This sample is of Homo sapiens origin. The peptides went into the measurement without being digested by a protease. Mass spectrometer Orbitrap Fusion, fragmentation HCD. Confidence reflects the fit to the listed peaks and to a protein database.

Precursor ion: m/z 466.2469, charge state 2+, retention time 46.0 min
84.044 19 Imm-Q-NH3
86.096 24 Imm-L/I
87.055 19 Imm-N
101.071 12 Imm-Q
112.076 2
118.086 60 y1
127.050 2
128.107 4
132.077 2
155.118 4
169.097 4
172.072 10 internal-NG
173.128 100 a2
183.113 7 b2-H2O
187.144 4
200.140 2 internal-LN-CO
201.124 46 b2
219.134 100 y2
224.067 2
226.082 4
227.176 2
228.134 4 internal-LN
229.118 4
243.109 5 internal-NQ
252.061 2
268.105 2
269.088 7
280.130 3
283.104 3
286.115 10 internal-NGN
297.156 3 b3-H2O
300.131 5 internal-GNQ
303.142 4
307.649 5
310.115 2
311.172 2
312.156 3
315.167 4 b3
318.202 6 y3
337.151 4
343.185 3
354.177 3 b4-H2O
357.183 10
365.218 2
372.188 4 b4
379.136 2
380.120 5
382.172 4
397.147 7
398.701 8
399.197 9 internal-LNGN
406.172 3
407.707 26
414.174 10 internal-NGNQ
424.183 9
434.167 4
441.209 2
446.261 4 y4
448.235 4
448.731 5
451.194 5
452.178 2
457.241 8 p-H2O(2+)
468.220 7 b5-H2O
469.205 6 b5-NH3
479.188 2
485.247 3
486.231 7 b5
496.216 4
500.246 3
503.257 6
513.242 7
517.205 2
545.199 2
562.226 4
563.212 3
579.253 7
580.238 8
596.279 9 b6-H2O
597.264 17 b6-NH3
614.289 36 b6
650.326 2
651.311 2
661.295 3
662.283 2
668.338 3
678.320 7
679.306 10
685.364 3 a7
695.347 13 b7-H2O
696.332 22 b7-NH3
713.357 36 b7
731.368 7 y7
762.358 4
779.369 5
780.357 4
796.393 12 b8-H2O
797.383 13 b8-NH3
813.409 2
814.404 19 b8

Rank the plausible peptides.
1) SLNGNQVTV | 99%

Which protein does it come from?
Glutamine and serine-rich protein 1 (QSER1, Q2KHR3), residues 920 to 928.

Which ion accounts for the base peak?
Assignment for m/z 173.128: a2, i.e. the first 2 residues (SL), charge 1+, minus CO.

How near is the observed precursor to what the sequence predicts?
The calculated m/z equals 466.2458; accordingly, the error equals +2.3 ppm.

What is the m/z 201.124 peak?
The peak at m/z 201.124 is assigned to b2, which represents the first 2 residues (SL), charge 1+.